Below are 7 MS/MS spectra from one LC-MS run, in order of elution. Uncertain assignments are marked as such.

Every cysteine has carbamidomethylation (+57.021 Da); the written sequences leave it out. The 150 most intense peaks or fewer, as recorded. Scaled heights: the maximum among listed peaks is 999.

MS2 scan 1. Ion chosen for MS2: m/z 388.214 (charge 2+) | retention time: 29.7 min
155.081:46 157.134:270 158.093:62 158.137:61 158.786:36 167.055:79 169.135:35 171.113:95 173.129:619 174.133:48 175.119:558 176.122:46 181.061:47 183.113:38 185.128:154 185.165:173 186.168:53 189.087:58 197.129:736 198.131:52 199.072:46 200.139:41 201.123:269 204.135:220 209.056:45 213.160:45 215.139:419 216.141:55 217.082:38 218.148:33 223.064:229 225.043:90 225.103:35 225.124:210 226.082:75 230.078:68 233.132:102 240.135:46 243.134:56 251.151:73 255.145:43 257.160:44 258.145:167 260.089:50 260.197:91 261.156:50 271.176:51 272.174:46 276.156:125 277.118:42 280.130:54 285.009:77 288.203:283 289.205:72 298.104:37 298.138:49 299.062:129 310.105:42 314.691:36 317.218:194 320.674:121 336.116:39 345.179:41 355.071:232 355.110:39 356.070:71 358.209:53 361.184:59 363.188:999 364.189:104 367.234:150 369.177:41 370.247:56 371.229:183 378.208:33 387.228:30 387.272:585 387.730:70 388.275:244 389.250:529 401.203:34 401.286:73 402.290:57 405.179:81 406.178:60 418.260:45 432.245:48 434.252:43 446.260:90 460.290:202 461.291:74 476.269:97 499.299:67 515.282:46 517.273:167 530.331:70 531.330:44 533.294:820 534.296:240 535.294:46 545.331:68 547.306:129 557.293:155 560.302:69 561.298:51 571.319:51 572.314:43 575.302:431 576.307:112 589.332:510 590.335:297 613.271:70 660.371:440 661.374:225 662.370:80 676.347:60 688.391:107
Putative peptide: SLEEGLK (very low, 30%); alternatively SLEEGIK (very low, 30%); alternatively SIEEGIK (very low, 30%)
Leucine and isoleucine cannot be told apart here.
Ions assigned (best match): y2+ 260.20 | y3+ 317.22 | y4+ 446.26 | y5+ 575.30 | y6+ 688.39 | b2+ 201.12 | y5-H2O+ 557.29 | b2-H2O+ 183.11 | a2+ 173.13 | a2+ 13C 174.13 | y5+ 13C 576.31

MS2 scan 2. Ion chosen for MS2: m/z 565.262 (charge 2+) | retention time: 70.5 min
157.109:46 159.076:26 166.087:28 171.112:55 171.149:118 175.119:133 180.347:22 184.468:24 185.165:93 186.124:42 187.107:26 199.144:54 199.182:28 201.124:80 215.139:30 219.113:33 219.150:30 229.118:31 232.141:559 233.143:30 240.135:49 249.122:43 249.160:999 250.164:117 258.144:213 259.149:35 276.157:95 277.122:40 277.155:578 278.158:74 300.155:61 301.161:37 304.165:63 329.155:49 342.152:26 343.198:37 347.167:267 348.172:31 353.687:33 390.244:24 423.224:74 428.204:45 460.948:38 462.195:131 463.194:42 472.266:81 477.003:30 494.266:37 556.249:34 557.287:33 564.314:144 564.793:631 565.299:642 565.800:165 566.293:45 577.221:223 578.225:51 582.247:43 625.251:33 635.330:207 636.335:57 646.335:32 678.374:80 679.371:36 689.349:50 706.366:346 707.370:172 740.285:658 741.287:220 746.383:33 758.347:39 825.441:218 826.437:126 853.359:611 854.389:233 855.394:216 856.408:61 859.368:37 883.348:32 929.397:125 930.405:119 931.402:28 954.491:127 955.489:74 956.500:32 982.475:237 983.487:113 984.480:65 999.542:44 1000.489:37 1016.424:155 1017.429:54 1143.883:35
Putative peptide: none found
A peptide near this m/z would explain some peaks: RFPAYAFEK, charge 2, m/z 564.80; its peaks: y2+ 276.16 | y3+ 423.22 | b4+ 472.27 | b5+ 635.33 | b6+ 706.37 | b8+ 982.48

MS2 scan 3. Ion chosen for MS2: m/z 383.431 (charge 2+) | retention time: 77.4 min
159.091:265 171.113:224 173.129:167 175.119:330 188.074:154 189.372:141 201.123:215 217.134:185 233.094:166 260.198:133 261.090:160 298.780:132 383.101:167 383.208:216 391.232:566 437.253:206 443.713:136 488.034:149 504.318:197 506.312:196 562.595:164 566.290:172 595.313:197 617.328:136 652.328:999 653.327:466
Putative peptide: unknown

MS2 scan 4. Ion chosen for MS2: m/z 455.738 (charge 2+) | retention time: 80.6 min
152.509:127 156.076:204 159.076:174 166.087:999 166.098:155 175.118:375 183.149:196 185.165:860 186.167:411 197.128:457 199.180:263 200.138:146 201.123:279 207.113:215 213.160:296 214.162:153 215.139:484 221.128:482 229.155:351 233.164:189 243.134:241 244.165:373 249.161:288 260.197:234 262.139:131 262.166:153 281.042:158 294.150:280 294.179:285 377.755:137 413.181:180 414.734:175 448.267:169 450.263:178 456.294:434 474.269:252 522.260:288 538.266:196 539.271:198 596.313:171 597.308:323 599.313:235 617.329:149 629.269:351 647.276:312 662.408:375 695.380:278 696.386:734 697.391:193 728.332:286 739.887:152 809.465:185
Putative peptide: not identified

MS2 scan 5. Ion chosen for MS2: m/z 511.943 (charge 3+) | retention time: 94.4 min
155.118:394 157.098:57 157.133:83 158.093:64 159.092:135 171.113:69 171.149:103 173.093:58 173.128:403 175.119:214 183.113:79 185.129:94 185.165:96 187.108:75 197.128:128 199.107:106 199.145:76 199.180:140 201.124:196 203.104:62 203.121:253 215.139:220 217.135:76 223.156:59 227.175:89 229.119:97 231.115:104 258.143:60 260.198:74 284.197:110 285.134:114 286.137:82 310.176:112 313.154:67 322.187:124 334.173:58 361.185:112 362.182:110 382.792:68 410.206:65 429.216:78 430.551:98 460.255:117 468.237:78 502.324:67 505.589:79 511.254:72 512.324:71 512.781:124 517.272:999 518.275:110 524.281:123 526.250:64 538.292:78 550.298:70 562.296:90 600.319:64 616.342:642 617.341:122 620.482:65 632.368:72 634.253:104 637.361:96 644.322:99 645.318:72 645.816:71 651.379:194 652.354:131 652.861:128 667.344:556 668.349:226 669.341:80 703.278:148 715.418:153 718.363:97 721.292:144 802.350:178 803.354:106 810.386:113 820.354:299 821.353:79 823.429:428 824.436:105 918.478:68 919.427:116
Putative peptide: unidentified
A peptide near this m/z would explain some peaks: FHEGYSVVVGVGER, charge 3, m/z 512.26; its peaks: y1+ 175.12 | b2+ 285.13 | y3+ 361.19 | y4+ 460.26 | y5+ 517.27 | y6+ 616.34 | b6+ 721.29 | b8+ 919.43

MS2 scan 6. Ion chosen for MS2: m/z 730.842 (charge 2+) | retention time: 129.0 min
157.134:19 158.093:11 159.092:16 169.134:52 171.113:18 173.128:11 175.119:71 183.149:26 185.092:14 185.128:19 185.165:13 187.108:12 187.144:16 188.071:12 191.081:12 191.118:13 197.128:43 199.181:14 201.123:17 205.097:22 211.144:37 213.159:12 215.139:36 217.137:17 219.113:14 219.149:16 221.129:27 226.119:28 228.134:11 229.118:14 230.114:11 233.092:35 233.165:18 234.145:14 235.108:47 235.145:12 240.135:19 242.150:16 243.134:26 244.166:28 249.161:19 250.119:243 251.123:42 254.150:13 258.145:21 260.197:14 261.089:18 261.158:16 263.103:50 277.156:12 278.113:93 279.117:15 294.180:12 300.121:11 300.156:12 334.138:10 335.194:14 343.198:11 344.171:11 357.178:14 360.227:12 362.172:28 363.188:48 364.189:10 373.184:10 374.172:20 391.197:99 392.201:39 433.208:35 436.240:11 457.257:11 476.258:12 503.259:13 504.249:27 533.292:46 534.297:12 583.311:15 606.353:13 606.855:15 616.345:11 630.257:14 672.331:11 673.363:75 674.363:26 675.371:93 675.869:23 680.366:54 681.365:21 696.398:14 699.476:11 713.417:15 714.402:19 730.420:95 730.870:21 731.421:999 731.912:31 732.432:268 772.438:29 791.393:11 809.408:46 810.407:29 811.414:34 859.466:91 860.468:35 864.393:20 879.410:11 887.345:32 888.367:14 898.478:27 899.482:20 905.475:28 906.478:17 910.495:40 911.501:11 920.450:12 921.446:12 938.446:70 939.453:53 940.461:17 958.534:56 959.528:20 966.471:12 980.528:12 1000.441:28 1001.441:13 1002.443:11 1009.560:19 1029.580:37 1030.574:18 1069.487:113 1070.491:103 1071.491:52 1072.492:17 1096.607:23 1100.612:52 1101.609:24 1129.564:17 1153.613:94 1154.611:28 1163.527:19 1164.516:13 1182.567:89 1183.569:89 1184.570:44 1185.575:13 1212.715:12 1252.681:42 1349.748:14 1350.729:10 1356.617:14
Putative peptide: unassigned
A peptide near this m/z would explain some peaks: NYLMEEFGLSEK, charge 2, m/z 730.34; its peaks: b2+ 278.11 | y3+ 363.19 | b3+ 391.20 | y5+ 533.29 | y6+ 680.37 | y7+ 809.41 | y8+ 938.45 | y9+ 1069.49 | y10+ 1182.57

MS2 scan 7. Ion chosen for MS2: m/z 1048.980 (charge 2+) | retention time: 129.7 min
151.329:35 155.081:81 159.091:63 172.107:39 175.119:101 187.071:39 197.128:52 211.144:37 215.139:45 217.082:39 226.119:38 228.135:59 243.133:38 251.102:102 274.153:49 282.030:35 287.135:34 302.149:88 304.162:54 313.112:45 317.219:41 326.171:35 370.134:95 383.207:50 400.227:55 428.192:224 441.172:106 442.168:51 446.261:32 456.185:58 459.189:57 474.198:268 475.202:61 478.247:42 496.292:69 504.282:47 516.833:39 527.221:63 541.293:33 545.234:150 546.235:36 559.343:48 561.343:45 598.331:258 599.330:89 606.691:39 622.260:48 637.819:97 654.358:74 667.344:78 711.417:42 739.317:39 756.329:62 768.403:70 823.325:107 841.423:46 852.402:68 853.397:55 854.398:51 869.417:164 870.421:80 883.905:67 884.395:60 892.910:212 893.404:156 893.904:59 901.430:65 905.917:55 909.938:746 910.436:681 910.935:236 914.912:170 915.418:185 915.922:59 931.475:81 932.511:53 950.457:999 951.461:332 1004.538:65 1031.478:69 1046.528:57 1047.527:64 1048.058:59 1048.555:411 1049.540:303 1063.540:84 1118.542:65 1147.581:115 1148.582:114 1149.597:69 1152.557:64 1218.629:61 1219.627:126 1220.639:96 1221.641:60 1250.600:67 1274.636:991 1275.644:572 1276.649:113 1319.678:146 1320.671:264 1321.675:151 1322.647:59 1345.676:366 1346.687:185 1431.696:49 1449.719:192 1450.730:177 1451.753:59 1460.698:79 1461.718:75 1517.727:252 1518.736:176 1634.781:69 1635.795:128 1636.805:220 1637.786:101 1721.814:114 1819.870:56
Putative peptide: not identified

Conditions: The sample comes from Aquifex aeolicus. Experimental condition: strain: VF5; material: cells; medium: SME mineral medium with thiosulfate under H2/CO2; time: late exponential phase; extract: total protein extract (5% SDS), S-Trap digestion. Proteins were cut into peptides with trypsin. Instrument: Q Exactive, HCD.